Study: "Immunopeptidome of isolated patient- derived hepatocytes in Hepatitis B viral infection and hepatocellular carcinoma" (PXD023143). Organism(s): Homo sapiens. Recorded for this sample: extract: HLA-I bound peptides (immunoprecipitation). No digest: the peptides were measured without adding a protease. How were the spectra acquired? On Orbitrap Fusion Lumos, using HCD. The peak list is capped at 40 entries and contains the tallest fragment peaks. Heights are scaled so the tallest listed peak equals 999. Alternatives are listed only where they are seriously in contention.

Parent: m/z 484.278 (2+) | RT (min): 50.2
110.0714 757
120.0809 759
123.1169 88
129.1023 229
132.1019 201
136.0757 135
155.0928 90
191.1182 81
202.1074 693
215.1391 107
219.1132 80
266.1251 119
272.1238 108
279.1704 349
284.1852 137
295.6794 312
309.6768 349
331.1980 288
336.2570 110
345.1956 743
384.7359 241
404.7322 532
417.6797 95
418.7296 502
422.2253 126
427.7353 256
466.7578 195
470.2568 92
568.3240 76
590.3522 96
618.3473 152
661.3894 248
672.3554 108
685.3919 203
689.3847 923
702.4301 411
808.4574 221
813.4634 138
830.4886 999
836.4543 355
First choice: HQRPVAFL
Assignment confidence: 0.99
Not ruled out: none
Theoretical neutral mass: 966.5399 Da; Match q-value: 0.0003; Protein match: Oligosaccharyltransferase complex subunit OSTC (OSTC, Q9NRP0); Location: 68-75; Neutral mass: 966.541 Da; Stretches of unproven order: P4-V5
Matched peaks:
110.0714 757 Imm-H
120.0809 759 Imm-F
123.1169 88 ?
129.1023 229 ?
132.1019 201 y1
136.0757 135 ?
155.0928 90 ?
191.1182 81 int(AF-CO)
202.1074 693 ?
215.1391 107 ?
219.1132 80 int(AF)
266.1251 119 b2
272.1238 108 ?
279.1704 349 y2
284.1852 137 ?
295.6794 312 ?
309.6768 349 b5(2+)
331.1980 288 ?
336.2570 110 ?
345.1956 743 b6(2+)
384.7359 241 ?
404.7322 532 ?
417.6797 95 ?
418.7296 502 b7(2+)
422.2253 126 b3
427.7353 256 ?
466.7578 195 ?
470.2568 92 ?
568.3240 76 ?
590.3522 96 a5
618.3473 152 b5
661.3894 248 a6
672.3554 108 b6-NH3
685.3919 203 ?
689.3847 923 b6
702.4301 411 y6
808.4574 221 a7
813.4634 138 y7-NH3
830.4886 999 y7
836.4543 355 b7